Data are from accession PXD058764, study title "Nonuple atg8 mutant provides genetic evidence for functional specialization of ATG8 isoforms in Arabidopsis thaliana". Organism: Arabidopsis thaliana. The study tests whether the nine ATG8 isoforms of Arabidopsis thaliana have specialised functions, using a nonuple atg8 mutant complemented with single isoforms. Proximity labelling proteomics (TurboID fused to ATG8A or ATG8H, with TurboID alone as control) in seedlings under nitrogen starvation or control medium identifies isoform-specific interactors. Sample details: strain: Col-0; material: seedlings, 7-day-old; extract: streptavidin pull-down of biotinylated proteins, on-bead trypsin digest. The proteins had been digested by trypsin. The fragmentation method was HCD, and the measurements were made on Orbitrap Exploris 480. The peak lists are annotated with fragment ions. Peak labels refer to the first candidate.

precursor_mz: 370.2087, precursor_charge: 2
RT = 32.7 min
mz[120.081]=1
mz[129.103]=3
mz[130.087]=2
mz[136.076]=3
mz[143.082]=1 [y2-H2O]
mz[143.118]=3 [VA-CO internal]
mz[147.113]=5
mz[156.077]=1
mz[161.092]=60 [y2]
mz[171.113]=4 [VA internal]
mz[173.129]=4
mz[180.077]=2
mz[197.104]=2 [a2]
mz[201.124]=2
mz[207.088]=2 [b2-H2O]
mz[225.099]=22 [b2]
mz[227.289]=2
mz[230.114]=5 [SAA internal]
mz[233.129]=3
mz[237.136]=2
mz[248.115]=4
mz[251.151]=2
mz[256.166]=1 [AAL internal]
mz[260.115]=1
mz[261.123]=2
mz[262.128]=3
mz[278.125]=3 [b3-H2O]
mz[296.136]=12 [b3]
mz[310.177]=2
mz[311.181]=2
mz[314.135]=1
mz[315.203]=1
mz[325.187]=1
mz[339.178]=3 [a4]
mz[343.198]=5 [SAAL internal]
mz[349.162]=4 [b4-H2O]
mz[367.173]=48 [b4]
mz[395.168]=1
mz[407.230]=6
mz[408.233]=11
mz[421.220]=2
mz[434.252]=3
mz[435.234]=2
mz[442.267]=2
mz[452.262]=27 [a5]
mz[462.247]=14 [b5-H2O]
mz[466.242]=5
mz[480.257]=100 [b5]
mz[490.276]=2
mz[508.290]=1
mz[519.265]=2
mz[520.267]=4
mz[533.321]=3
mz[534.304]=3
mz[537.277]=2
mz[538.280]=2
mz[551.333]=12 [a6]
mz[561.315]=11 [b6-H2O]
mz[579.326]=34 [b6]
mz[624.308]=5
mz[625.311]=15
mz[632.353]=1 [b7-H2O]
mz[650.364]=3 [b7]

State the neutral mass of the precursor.
It comes to 738.403 Da, via (m/z − 1.00728) × 2.

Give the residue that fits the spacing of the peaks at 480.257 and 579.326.
The separation is 99.069, consistent with valine (V) at residue mass 99.068.

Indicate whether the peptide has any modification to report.
No modifications to list.

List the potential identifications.
HSAALVAA (0.99)